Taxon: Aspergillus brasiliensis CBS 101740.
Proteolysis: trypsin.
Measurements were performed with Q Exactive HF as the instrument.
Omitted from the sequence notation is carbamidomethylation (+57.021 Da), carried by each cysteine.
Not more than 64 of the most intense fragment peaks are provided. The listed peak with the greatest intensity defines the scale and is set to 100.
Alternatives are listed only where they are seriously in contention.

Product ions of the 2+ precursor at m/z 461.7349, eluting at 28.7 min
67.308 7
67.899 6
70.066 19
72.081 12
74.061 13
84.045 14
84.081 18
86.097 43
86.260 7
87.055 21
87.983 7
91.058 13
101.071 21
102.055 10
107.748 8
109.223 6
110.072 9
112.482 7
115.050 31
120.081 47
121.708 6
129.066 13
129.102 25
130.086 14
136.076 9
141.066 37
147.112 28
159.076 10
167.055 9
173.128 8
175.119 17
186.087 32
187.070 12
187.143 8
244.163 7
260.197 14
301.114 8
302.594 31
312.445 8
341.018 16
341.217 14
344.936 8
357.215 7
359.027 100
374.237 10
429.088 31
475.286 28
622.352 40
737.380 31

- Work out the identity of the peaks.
  74.06 T immonium
84.08 K-NH3 immonium
86.10 L/I immonium
87.06 a2
115.05 b2
120.08 F immonium
129.10 y1-H2O
130.09 y1-NH3
147.11 y1
186.09 b3
260.20 y2
301.11 b4
357.22 y3-NH3
374.24 y3
475.29 y4
622.35 y5
737.38 y6

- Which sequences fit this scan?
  {"GGADFTNLK": "firm, 99%"}

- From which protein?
  Acetyl-CoA hydrolase (ASPBRDRAFT_125523, A0A1L9UJ45), residues 292 to 300.